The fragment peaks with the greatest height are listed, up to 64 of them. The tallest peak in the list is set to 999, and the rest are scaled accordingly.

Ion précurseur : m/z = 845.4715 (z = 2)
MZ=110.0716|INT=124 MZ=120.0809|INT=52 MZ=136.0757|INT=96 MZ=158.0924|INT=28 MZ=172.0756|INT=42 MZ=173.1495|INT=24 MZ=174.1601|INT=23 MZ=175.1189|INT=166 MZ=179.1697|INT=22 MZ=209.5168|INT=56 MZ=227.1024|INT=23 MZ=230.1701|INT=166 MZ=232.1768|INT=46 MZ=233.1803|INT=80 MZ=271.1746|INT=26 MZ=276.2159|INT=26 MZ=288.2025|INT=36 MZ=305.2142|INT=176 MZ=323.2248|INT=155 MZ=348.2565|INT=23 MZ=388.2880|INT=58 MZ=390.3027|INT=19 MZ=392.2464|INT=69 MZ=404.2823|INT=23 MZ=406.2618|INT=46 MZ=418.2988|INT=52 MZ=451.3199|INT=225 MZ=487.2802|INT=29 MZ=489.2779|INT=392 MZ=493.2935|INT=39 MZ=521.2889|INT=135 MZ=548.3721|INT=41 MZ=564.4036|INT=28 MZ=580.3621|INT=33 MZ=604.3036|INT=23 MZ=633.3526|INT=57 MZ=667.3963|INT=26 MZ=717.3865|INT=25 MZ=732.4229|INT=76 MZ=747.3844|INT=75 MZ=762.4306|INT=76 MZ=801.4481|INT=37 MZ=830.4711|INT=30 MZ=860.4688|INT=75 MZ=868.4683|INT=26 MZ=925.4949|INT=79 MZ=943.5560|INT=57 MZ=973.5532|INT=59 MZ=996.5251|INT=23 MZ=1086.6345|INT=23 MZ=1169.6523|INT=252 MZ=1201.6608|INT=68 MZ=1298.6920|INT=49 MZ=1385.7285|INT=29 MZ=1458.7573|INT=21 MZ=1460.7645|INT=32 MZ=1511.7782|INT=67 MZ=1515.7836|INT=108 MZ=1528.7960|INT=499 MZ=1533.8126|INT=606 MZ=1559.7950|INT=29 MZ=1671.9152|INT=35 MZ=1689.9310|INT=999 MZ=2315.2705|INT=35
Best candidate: (tmtpro)-SEPELLLDSNIR, 0.99
PTMs: a TMTpro tag on the N-terminus; Formula: C67[13C]7H125N17[15N]2O25; Monoisotopic mass: 1688.9270 Da; Error: +0.9 ppm; Explained intensity: 45%; Bonds covered: 9 of 11; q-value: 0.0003
Fragment matches:
MZ=110.0716|INT=124(?) MZ=120.0809|INT=52(?) MZ=136.0757|INT=96(?) MZ=158.0924|INT=28(y1-NH3) MZ=172.0756|INT=42(?) MZ=173.1495|INT=24(?) MZ=174.1601|INT=23(?) MZ=175.1189|INT=166(y1) MZ=179.1697|INT=22(?) MZ=209.5168|INT=56(?) MZ=227.1024|INT=23(?) MZ=230.1701|INT=166(?) MZ=232.1768|INT=46(?) MZ=233.1803|INT=80(?) MZ=271.1746|INT=26(y2-NH3) MZ=276.2159|INT=26(?) MZ=288.2025|INT=36(y2) MZ=305.2142|INT=176(intact tag) MZ=323.2248|INT=155(?) MZ=348.2565|INT=23(?) MZ=388.2880|INT=58(?) MZ=390.3027|INT=19(?) MZ=392.2464|INT=69(b1) MZ=404.2823|INT=23(?) MZ=406.2618|INT=46(?) MZ=418.2988|INT=52(?) MZ=451.3199|INT=225(?) MZ=487.2802|INT=29(?) MZ=489.2779|INT=392(y4) MZ=493.2935|INT=39(a2) MZ=521.2889|INT=135(b2) MZ=548.3721|INT=41(?) MZ=564.4036|INT=28(?) MZ=580.3621|INT=33(?) MZ=604.3036|INT=23(y5) MZ=633.3526|INT=57(?) MZ=667.3963|INT=26(?) MZ=717.3865|INT=25(y6) MZ=732.4229|INT=76(?) MZ=747.3844|INT=75(b4) MZ=762.4306|INT=76(?) MZ=801.4481|INT=37(?) MZ=830.4711|INT=30(y7) MZ=860.4688|INT=75(b5) MZ=868.4683|INT=26(?) MZ=925.4949|INT=79(?) MZ=943.5560|INT=57(y8) MZ=973.5532|INT=59(b6) MZ=996.5251|INT=23(?) MZ=1086.6345|INT=23(b7) MZ=1169.6523|INT=252(y10) MZ=1201.6608|INT=68(b8) MZ=1298.6920|INT=49(y11) MZ=1385.7285|INT=29(?) MZ=1458.7573|INT=21(?) MZ=1460.7645|INT=32(?) MZ=1511.7782|INT=67(?) MZ=1515.7836|INT=108(?) MZ=1528.7960|INT=499(?) MZ=1533.8126|INT=606(?) MZ=1559.7950|INT=29(?) MZ=1671.9152|INT=35(?) MZ=1689.9310|INT=999(precursor) MZ=2315.2705|INT=35(?)

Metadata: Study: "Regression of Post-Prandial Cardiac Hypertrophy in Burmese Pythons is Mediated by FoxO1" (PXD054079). The analysed material came from Python bivittatus. The sample: material: heart ventricle tissue; mixed: pooled feeding timepoints (TMT multiplex). Cleaved with trypsin. Source instrument: Q Exactive HF-X. These are deconvoluted peaks, so an ion of higher charge, the precursor included, can appear at its 1+ m/z.